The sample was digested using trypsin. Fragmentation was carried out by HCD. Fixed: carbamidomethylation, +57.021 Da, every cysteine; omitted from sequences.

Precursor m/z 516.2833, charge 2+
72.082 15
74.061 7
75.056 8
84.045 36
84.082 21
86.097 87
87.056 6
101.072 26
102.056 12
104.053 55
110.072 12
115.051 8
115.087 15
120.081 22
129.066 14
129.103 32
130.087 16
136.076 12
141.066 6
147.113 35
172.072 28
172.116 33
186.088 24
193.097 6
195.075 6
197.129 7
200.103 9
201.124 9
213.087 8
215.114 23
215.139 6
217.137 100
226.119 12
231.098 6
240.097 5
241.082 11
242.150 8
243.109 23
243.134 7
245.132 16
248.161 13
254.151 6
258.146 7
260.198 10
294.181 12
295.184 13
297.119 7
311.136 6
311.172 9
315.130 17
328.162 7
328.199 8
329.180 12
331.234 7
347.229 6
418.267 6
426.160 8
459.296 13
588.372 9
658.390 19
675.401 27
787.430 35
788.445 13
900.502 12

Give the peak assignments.
84.045 [immonium E-H2O], 84.082 [immonium K-NH3], 86.097 [immonium L/I], 101.072 [immonium Q], 102.056 [immonium E], 104.053 [immonium M], 129.103 [y1-H2O], 130.087 [y1-NH3], 147.113 [y1], 201.124 [y2-NH3], 217.137 [a2], 245.132 [b2], 294.181 [y5++], 328.162 [int(AQQ)], 331.234 [y3], 459.296 [y4], 658.390 [y6], 787.430 [y7]

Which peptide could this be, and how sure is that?
  MLEAQQLAK | 99%

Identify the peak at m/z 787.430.
Assignment for m/z 787.430: y7, i.e. the last 7 residues (EAQQLAK), charge 1+.